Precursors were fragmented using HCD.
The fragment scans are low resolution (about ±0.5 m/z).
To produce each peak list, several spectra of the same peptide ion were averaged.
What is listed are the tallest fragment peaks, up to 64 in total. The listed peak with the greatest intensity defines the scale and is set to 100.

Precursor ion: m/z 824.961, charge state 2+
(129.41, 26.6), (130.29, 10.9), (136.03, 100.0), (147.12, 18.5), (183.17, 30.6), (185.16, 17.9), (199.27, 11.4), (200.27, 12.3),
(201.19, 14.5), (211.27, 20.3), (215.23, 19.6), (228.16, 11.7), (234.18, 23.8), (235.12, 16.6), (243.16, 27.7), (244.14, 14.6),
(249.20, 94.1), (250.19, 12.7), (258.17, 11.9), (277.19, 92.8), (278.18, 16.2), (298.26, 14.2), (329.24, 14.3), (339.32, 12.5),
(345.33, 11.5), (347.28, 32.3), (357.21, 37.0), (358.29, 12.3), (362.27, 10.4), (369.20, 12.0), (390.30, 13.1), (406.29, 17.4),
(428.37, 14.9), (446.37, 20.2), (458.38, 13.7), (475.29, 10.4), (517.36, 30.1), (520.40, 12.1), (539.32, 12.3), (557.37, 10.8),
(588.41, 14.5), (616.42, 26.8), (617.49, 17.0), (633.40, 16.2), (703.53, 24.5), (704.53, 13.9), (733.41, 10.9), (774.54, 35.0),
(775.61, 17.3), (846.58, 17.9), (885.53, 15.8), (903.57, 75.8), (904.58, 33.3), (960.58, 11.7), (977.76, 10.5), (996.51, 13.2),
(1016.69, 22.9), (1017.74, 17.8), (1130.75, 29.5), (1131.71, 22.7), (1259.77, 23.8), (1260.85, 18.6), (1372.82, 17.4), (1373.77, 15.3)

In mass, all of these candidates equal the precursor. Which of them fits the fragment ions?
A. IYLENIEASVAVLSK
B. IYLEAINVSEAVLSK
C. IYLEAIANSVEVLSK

Option A. Counting the matched b and y ions gives 16 for A, 12 for B and 11 for C.

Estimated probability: 0.99
Labelled peaks: 136.03 is imm(Y) | 249.20 is a2 | 277.19 is b2 | 903.57 is y9 | 774.54 is y8 | 904.58 is y9 M+1 | 347.28 is y3 | 517.36 is y5 | 1130.75 is y11 | 616.42 is y6 | 703.53 is y7 | 1259.77 is y12 | 234.18 is y2 | 1016.69 is y10 | 1131.71 is y11 M+1 | 446.37 is y4 | 1260.85 is y12 M+1 | 147.12 is y1 | 1017.74 is y10 M+1 | 1372.82 is y13 | 775.61 is y8 M+1 | 633.40 is b5 | 885.53 is y9-H2O | 1373.77 is y13 M+1 | 428.37 is y4-H2O | 329.24 is y3-H2O | 704.53 is y7 M+1 | 390.30 is b3 | 362.27 is a3